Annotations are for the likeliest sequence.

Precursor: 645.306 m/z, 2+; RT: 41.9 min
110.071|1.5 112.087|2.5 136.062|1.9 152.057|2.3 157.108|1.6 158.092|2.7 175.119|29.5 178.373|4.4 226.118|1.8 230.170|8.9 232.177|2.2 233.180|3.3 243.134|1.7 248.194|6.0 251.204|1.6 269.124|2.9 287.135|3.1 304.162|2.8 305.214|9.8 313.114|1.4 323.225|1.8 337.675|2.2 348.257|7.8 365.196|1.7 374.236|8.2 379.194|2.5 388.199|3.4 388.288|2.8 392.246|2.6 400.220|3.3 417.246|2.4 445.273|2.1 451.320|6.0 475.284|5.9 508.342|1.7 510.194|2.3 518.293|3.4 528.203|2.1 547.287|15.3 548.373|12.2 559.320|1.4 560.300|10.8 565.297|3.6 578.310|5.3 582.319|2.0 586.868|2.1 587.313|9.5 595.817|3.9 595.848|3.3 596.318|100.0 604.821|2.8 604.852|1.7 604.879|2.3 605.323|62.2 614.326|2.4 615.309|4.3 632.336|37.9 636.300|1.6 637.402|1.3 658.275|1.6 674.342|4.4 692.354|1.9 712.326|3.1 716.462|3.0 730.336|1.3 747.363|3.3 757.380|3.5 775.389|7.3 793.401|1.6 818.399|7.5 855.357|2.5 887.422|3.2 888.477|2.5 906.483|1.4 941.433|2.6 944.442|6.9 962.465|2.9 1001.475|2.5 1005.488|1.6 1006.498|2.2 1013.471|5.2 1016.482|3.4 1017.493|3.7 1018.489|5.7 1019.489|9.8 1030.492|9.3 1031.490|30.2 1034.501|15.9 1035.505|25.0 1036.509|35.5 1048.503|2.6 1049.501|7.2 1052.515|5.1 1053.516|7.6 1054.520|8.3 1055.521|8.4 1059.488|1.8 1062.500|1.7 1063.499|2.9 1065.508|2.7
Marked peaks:
- y1 +R, 175.12
- y2 +E, 304.16
- y3 +L, 417.25
- y4 +T, 518.29
- y5 +N, 632.34
- y6 +D, 747.36
- y7 +A, 818.40
- b3 +(+304.21)-S(+79.97)AD, 658.28
- y1-H2O, 157.11
- y1-NH3, 158.09
- y2-NH3, 287.14
- y3-NH3, 400.22
- y5-H2O, 614.33
- y5-NH3, 615.31
- y6-NH3, 730.34
- b2-H3PO4, 445.27
- b3-H3PO4, 560.30
- b4-H3PO4, 674.34
- b5-H3PO4, 775.39
- b5-H2O, 855.36
- b6-H3PO4, 888.48
- precursor-H3PO4²⁺, 596.32
- precursor-H2O²⁺, 636.30
- Imm-R-NH3, 112.09
- cleaved tag, 305.21
Proposed sequence: (+304.21)-S(+79.97)ADNTLER, probability 99%
PTMs: a TMTpro tag on the N-terminus and phosphorylation on S1; Chemical formula: C43[13C]7H86N13[15N]2O22P; Matched intensity: 36%; Cleavages seen: 7 of 7; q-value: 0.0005; From protein: Membrane-associated guanylate kinase, WW and PDZ domain-containing protein 1 (Magi1, Q6RHR9); Residues: 1341-1348; Protein's organism: Mus musculus; Stretches of unproven order: none

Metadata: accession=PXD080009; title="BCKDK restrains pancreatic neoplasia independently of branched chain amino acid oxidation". Sample species: Mus musculus. Sample conditions: material: pancreas tissue; extract: phosphopeptide enrichment (Fe-NTA). Peptides were generated by digestion with trypsin. How were the spectra acquired? On Orbitrap Fusion Lumos, using HCD.